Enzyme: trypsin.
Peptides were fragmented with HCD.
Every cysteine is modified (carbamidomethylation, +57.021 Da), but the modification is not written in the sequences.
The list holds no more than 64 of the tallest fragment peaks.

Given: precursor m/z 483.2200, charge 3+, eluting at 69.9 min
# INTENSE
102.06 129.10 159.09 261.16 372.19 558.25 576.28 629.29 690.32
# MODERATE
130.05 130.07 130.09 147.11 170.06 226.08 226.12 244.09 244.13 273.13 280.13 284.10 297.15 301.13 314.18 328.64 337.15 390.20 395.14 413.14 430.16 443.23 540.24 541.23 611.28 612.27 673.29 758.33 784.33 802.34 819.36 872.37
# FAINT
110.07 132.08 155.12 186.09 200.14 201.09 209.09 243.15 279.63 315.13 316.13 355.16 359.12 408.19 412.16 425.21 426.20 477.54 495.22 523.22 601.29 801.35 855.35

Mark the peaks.
147.11 = y_1, 261.16 = y_2, 390.20 = y_3, 576.28 = y_4, 690.32 = y_5, 819.36 = y_6, 200.14 = b_2, 314.18 = b_3, 443.23 = b_4, 558.25 = b_5, 279.63 = b_5++, 629.29 = b_6, 758.33 = b_7, 872.37 = b_8, 129.10 = y_1-H2O, 130.09 = y_1-NH3, 243.15 = y_2-H2O, 244.13 = y_2-NH3, 372.19 = y_3-H2O, 280.13 = y_4-NH3++, 673.29 = y_5-NH3, 337.15 = y_5-NH3++, 801.35 = y_6-H2O, 802.34 = y_6-NH3, 297.15 = b_3-NH3, 425.21 = b_4-H2O, 426.20 = b_4-NH3, 540.24 = b_5-H2O, 541.23 = b_5-NH3, 611.28 = b_6-H2O, 612.27 = b_6-NH3, 855.35 = b_8-NH3, 601.29 = a_6, 477.54 = precursor-NH3+++, 186.09 = internal AN, 201.09 = internal AE, 226.08 = internal NE-H2O, 244.09 = internal NE, 273.13 = internal NW-CO, 301.13 = internal NW, 315.13 = internal ANE, 316.13 = internal WE, 359.12 = internal NED, 102.06 = imm E, 159.09 = imm W

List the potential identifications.
* KANEDAENWENK - 99%

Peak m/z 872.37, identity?
m/z 872.37 is b_8: the first 8 residues (KANEDAEN), charge 1+.

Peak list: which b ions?
b2, b3, b4, b5, b6, b7 and b8.

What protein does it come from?
Testis-specific gene 10 protein (TSGA10, Q9BZW7), residues 419 to 430.